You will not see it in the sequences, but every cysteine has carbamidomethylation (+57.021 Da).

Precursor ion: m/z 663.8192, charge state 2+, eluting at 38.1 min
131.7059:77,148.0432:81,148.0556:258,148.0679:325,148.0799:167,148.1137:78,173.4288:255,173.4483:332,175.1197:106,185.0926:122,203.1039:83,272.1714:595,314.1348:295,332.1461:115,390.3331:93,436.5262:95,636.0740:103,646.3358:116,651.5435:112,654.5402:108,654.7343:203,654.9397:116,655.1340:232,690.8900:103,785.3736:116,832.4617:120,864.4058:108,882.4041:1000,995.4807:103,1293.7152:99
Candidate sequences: {"TTEIPGSEEHAR": 0.90}
PTMs: none | Formula: C54H87N17O22 | Calculated monoisotopic mass: 1325.6212 Da | Mass error: +2.0 ppm | Bond coverage: 4 of 11 | Neutral mass: 1325.624 Da | Order not fixed by the main ion series: P5-A11
Peak labels:
131.7059:77 <none>,148.0432:81 <none>,148.0556:258 <none>,148.0679:325 <none>,148.0799:167 <none>,148.1137:78 <none>,173.4288:255 <none>,173.4483:332 <none>,175.1197:106 <y1>,185.0926:122 <b2-H2O>,203.1039:83 <b2>,272.1714:595 <none>,314.1348:295 <b3-H2O>,332.1461:115 <b3>,390.3331:93 <none>,436.5262:95 <none>,636.0740:103 <none>,646.3358:116 <none>,651.5435:112 <none>,654.5402:108 <none>,654.7343:203 <none>,654.9397:116 <none>,655.1340:232 <none>,690.8900:103 <none>,785.3736:116 <none>,832.4617:120 <none>,864.4058:108 <y8-H2O>,882.4041:1000 <y8>,995.4807:103 <y9>,1293.7152:99 <none>

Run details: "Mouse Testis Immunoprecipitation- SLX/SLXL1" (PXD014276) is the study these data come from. Sample species: Mus musculus. The sample: material: testis lysate; treatment: SLX/SLXL1 antibody immunoprecipitation. The proteins underwent trypsin digestion. The fragments were produced by HCD.